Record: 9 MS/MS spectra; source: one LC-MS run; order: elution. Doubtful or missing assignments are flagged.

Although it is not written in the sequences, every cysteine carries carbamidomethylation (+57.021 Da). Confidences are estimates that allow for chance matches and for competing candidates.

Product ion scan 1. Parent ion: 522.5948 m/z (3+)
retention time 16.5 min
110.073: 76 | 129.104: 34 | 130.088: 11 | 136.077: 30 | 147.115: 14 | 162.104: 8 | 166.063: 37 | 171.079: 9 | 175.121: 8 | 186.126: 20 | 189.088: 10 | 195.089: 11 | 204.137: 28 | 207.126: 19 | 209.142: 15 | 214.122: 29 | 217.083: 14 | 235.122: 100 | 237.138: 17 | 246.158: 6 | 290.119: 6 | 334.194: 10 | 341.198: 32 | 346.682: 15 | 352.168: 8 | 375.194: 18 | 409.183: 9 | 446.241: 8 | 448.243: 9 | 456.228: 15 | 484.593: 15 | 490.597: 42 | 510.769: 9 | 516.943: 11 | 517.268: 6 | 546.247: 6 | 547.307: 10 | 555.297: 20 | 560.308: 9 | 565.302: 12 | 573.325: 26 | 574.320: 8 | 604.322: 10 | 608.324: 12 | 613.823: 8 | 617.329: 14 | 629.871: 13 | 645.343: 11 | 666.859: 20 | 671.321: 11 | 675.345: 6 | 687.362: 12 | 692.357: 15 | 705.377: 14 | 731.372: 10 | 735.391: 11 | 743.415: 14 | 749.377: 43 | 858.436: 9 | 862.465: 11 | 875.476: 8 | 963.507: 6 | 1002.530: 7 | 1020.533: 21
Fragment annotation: y1-H2O 129.104 | Y immonium 136.077 | y2 204.137 | y2-H2O 186.126 | b2 217.083 | y1 147.115 | y7 743.415 | y1-NH3 130.088 | a2 189.088 | y8 858.436 | y12 2+ 675.345
Putative IDs:
* TDEAYKDPSNLQGK, moderate, 80%
* something unlisted, very low, 20%

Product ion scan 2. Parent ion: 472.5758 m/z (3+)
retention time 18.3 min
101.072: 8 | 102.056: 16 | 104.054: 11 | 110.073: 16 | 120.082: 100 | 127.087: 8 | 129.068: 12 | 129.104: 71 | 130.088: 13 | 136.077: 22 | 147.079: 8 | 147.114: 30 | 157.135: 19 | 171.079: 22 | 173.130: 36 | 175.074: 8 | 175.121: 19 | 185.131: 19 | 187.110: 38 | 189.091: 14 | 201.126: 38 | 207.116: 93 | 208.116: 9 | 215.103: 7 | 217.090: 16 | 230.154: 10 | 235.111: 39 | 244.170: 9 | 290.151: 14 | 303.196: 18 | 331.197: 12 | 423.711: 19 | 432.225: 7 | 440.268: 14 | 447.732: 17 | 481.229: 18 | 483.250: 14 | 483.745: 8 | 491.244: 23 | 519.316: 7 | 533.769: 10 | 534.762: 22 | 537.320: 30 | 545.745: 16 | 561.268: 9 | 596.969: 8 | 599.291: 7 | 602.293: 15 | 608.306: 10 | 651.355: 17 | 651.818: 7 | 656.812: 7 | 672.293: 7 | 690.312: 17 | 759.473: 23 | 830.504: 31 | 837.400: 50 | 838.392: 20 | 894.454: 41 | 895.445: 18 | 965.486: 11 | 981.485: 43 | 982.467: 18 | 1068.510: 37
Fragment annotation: F immonium 120.082 | y1-H2O 129.104 | y10 981.485 | y9 894.454 | b2 201.126 | y11 1068.510 | a2 173.130 | y1 147.114 | y5 537.320 | y10 2+ 491.244 | y11 2+ 534.762 | y9 2+ 447.732 | y6 651.355 | E immonium 102.056 | H immonium 110.073 | y4 440.268 | y1-NH3 130.088 | y12 2+ 608.306 | b6-H2O 561.268 | y12-H2O 2+ 599.291 | y13 2+ 651.818
Putative IDs:
* ISFSSGGENPHGVK, very high, 99%
Molecular formula: C61H94N18O21; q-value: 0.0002

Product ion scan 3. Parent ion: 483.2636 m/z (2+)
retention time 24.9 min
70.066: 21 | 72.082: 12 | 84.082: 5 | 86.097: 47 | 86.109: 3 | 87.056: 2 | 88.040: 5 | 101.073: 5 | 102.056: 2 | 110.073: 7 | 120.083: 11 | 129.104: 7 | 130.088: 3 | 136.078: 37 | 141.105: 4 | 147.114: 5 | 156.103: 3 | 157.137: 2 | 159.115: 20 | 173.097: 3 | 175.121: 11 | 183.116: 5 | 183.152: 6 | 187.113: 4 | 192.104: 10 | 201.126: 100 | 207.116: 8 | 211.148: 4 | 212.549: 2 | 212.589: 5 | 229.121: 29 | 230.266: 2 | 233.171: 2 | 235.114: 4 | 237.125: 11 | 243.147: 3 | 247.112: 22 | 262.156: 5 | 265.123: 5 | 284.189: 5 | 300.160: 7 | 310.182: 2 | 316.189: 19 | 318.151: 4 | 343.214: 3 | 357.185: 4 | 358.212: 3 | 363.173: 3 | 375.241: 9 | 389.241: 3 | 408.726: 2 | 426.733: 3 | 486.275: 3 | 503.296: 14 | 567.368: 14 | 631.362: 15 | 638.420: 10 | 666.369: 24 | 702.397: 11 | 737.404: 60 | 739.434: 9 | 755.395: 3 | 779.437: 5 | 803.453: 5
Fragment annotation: a2 201.126 | y6 737.404 | L/I immonium 86.097 | Y immonium 136.078 | b2 229.121 | y5 666.369 | y4 503.296 | y1 175.121 | y3 375.241 | b3 300.160 | a1 88.040 | y2 262.156 | Q immonium 101.073 | y4-NH3 486.275 | int AYQ 363.173 | y3-NH3 358.212 | y4-H2O 2+ 243.147
Putative IDs:
* DIAYQLSR, very high, 99%
Molecular formula: C42H68N12O14; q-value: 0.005

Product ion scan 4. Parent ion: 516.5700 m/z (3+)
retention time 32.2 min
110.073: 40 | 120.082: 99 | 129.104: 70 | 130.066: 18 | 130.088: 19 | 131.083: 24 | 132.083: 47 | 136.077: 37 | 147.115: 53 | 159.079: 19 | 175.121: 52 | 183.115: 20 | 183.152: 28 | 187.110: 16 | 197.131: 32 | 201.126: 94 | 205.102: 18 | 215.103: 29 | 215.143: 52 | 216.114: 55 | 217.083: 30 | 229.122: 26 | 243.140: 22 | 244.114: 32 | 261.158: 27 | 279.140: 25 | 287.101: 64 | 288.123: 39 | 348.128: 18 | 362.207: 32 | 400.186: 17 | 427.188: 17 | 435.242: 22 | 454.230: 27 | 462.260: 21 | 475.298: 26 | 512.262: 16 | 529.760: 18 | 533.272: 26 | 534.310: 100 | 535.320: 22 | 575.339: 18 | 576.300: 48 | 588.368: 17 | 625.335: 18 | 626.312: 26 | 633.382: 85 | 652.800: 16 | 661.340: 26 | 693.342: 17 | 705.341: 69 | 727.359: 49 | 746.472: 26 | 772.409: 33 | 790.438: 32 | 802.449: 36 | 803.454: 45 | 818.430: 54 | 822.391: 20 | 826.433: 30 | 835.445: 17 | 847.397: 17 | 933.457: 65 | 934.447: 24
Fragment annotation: a2 216.114 | y1 175.121 | y6 727.359 | H immonium 110.073 | b2 244.114 | y7 826.433 | y5 626.312 | y9 2+ 529.760 | y11 2+ 652.800
Putative IDs:
* GWDMTMVTHDQAR, high, 90%
Molecular formula: C64H98N20O21S2; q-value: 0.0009

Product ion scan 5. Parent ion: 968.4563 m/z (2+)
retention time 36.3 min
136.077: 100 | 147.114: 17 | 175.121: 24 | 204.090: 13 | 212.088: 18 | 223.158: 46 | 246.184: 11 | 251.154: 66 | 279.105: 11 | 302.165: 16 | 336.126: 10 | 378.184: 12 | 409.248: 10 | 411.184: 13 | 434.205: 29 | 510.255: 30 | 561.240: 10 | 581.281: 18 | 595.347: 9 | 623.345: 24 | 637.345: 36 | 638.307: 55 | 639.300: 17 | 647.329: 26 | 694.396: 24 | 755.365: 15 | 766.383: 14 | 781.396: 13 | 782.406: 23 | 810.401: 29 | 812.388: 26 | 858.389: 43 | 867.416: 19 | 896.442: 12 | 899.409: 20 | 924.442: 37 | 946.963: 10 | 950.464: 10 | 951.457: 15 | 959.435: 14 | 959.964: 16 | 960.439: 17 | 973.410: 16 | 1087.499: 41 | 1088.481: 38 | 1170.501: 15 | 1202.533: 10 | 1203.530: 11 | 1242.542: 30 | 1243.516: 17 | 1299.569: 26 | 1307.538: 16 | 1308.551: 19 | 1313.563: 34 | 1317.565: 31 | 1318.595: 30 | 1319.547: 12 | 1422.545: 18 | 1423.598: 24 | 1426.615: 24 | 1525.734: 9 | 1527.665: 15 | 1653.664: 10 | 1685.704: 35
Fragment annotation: Y immonium 136.077 | b2 251.154 | a2 223.158 | y5 637.345 | y14 1685.704 | y11 1313.563 | b4 510.255 | y10 1242.542 | b11 1299.569 | y12 1426.615 | b5 623.345 | y1 147.114 | b10 1170.501 | b13 1527.665 | parent-H2O 2+ 959.435 | y6 766.383 | b3 411.184 | b7 781.396 | y2 246.184 | y3 409.248 | a5 595.347 | y13 1525.734
Putative IDs:
* HLCVLASNCDEPMYVK, very high, 99%
Molecular formula: C82H130N22O26S3; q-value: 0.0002

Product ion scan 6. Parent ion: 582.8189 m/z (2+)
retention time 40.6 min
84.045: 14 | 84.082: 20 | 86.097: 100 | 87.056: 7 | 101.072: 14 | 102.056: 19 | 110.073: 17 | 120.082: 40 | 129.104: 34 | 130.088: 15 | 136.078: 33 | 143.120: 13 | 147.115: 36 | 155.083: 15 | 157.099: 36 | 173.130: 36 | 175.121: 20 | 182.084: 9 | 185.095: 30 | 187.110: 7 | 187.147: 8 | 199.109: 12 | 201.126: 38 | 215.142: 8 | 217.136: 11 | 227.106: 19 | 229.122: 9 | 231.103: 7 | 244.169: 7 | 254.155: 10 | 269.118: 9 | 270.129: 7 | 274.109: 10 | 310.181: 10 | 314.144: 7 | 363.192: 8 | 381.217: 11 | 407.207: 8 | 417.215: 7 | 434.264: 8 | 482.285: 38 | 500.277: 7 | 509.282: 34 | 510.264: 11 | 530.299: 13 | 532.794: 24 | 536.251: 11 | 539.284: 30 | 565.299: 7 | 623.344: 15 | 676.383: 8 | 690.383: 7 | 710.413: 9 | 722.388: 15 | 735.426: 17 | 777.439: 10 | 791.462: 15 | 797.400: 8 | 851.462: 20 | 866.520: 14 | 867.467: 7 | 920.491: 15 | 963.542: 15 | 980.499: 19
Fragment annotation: L/I immonium 86.097 | F immonium 120.082 | y1 147.115 | y1-H2O 129.104 | y9 2+ 509.282 | K-NH3 immonium 84.082 | E immonium 102.056 | y1-NH3 130.088 | y7 791.462 | E-H2O immonium 84.045 | a2 217.136 | y3 363.192 | y9-H2O 2+ 500.277
Putative IDs:
* FPETLTISEK, moderate, 75%
* something unlisted, very low, 25%

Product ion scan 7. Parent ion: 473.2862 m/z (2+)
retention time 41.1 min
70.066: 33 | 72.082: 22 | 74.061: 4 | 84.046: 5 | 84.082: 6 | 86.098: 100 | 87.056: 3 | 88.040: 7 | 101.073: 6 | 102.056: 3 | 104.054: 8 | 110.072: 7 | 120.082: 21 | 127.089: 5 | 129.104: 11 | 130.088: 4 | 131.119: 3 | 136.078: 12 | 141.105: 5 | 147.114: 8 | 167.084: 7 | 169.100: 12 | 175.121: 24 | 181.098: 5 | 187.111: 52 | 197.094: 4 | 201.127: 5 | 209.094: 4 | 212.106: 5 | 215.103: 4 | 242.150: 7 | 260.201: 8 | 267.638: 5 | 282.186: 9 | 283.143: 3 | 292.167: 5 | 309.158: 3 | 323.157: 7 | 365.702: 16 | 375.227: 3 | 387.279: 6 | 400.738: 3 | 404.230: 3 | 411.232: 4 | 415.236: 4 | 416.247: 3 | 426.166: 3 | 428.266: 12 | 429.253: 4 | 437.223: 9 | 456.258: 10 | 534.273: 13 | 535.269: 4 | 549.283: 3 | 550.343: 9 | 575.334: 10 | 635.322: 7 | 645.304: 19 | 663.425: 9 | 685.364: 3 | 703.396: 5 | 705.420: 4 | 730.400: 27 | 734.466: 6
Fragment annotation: L/I immonium 86.098 | P immonium 70.066 | y1 175.121 | V immonium 72.082 | Y immonium 136.078 | int PAL 282.186 | y4 550.343 | y5 663.425 | y6 734.466 | y3 387.279 | b2 212.106 | a1 87.056 | b3 283.143
Putative IDs:
* NPALYVLR, low, 50%
* APNIYLVR, very low, 10%
* something unlisted, low, 40%

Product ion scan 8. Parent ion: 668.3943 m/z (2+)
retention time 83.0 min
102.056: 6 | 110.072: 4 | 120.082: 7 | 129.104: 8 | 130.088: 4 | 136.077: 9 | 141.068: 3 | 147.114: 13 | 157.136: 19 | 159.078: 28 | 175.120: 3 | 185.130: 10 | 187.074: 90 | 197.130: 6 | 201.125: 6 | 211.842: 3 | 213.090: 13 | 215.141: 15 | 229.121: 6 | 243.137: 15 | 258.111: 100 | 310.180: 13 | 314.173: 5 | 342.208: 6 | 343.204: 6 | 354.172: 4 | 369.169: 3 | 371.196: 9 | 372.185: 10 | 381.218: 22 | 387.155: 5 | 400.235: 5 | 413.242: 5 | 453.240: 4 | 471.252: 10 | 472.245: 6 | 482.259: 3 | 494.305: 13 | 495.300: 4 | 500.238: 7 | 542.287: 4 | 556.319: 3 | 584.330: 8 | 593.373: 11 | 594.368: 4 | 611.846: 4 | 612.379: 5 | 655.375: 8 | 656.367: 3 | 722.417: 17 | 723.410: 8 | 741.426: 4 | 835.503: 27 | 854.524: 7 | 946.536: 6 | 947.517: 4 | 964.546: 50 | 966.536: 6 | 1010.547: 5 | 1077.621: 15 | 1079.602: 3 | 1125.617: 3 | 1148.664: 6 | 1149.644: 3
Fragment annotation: y6-H2O 723.410 | y7 854.524 | E immonium 102.056 | y5 612.379 | y3 400.235 | y6 741.426 | y11 2+ 611.846 | b5 482.259 | y1 175.120 | y10 1125.617
Putative IDs:
* IPDGVLELVPQR, moderate, 80%
* something unlisted, very low, 20%

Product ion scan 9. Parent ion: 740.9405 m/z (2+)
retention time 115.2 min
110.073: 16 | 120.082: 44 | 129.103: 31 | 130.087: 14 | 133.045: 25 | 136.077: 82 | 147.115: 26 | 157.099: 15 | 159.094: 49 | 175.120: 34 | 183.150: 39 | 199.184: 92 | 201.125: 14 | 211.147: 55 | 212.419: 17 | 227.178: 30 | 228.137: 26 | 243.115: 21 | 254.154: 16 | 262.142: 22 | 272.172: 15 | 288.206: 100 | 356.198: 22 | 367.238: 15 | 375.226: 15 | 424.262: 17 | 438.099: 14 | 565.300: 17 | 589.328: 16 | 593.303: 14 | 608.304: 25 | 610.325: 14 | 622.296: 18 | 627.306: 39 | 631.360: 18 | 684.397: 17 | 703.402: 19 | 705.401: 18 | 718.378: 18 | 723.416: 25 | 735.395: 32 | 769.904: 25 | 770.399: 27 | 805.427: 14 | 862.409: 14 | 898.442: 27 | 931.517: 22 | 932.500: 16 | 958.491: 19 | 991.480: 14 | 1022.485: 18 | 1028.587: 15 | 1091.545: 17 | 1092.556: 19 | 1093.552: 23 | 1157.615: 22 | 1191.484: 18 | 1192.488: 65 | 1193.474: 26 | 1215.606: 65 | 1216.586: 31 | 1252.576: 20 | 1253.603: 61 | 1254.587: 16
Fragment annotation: b2 211.147 | W immonium 159.094 | a2 183.150 | y1-H2O 129.103 | y1 147.115 | y10 1157.615 | y5 631.360 | y12 2+ 684.397 | y9 1028.587 | y1-NH3 130.087
Putative IDs:
* LPIEANLVWQLGK, low, 60%
* something unlisted, low, 40%

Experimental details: Sample source (organism): Homo sapiens. Recorded for this sample: strain: HK-2; material: cells; treatment: sodium oxalate. Cleaved with trypsin. Note that the data were acquired on Q Exactive with HCD fragmentation.